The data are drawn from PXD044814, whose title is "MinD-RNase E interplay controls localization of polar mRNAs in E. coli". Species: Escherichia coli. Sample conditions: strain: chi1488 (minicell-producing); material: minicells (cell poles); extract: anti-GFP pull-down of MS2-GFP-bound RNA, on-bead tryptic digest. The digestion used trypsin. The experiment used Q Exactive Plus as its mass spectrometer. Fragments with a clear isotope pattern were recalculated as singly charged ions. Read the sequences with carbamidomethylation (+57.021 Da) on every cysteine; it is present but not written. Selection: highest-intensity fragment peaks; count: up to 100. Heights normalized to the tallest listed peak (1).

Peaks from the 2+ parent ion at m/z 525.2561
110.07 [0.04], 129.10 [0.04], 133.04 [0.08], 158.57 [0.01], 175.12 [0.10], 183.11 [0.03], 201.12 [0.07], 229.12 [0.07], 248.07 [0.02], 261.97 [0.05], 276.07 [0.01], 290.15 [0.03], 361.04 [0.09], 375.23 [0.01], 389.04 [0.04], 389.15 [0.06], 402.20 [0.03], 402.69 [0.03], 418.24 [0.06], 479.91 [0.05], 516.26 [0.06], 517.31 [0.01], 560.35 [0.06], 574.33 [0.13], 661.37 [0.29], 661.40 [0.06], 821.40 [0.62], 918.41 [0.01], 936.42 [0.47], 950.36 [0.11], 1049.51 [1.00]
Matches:
* LDCSGVKDR (prob. 99%)
Modified residues: only the fixed ones
Chemical formula: C41H72N14O16S
Share of listed intensity explained: 75%
Protein: Small ribosomal subunit protein uS12 (rpsL, P0A7S5)
Location: 102-110
Organism: Escherichia coli
Neutral mass: 1048.498 Da
Interpreted peaks: 1049.51 = p, 821.40 = y7, 936.42 = y8, 574.33 = y5, 175.12 = y1, 133.04 = Imm-C(cam), 201.12 = a2, 229.12 = b2, 418.24 = y3, 389.15 = b3, 402.20 = y7-H2O²⁺, 402.69 = y7-NH3²⁺, 290.15 = y2, 248.07 = int CS, 918.41 = y8-H2O, 517.31 = y4, 276.07 = int DC